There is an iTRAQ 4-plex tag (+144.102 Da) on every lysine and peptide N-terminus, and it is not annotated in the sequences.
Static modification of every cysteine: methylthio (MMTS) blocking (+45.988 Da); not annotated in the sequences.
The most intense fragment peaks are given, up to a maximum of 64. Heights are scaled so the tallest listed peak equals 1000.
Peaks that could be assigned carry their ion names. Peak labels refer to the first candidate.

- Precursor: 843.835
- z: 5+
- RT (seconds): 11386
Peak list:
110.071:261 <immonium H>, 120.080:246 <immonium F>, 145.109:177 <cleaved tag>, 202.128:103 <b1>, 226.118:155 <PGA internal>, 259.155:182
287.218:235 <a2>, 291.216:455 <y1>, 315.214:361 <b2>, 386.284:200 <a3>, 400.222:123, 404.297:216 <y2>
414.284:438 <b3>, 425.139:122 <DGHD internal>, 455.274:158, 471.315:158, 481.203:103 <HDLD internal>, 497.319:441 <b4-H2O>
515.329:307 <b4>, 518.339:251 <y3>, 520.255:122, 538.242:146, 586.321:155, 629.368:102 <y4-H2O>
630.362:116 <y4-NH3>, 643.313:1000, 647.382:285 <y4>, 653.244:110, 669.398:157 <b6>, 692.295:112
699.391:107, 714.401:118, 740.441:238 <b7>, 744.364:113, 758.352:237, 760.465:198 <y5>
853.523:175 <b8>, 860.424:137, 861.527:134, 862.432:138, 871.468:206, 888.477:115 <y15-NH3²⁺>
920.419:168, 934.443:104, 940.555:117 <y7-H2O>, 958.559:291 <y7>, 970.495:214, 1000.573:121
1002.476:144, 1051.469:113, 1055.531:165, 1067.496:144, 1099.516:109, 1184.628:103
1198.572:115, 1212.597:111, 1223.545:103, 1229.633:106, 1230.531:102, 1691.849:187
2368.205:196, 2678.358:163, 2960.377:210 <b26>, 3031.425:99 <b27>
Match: GLVTPGALFEEMGFHYFGPIDGHDLDALIPTLENLK, fairly high, 90%
Mods: only the fixed ones | Calculated monoisotopic mass: 4214.1642 Da | Share of listed intensity explained: 51% | Backbone bonds with an ion: 15 of 35 | From protein: 1-deoxy-D-xylulose-5-phosphate synthase (dxs, A0A2W1KL12) | Organism: Acidithiobacillus ferrooxidans | Order not shown by the fragments: P5-G6, F9-D26, P30-T31

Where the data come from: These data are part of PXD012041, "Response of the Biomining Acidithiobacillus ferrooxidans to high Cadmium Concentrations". Sample from Acidithiobacillus ferrooxidans ATCC 53993. Conditions of this sample: strain: ATCC 53993; material: cells; itraq mix: control (114), adapted to 100 mM CdSO4 (115), 60 min shock in 75 mM CdSO4 (116). Protease: trypsin. The instrument in this experiment was TripleTOF 5600.